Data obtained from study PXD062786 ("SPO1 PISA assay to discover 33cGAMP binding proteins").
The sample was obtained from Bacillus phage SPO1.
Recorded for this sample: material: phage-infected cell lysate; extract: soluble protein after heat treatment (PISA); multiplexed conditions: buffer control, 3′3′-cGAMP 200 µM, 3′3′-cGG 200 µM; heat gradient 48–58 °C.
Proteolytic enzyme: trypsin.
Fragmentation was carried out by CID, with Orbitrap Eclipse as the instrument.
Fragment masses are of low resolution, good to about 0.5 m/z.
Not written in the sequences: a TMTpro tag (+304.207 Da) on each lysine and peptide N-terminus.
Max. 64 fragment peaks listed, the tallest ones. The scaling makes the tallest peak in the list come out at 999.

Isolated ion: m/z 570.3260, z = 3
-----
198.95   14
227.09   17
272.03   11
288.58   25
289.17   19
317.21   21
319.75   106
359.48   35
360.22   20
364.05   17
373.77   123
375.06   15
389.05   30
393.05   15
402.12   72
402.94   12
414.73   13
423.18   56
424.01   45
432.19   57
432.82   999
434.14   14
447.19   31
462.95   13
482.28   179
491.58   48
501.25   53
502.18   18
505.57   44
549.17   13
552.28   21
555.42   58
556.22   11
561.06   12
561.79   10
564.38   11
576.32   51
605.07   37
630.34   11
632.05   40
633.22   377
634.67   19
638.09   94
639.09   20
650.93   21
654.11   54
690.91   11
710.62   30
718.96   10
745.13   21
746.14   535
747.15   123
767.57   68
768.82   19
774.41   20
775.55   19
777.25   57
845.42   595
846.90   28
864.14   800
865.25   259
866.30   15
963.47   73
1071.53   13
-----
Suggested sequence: AAEGIVPEHVLNR 0.99
Molecular formula: C69[13C]7H126N20[15N]2O22 | Monoisotopic mass: 1707.9593 Da | Mass error: -1.8 ppm | Intensity explained: 81% | Bond coverage: 8 of 12 | Precursor neutral mass: 1707.956 Da | Order taken from the database: A1-A2, P7-E8, L11-R13
Peak identities:
| m/z | ion |
|---|---|
| 432.82 | y7++ |
| 864.14 | y7 |
| 845.42 | b6 |
| 746.14 | b5 |
| 633.22 | b4 |
| 865.25 | y7 iso1 |
| 482.28 | y8++ |
| 747.15 | b5 iso1 |
| 373.77 | b5++ |
| 319.75 | y5++ |
| 638.09 | y5 |
| 963.47 | y8 |
| 402.12 | y3 |
| 423.18 | b6++ |
| 501.25 | y4 |
| 576.32 | b3 |
| 632.05 | y11++ |
| 447.19 | b2 |
| 639.09 | y5 iso1 |
| 502.18 | y4 iso1 |
| 402.94 | y3 iso1 |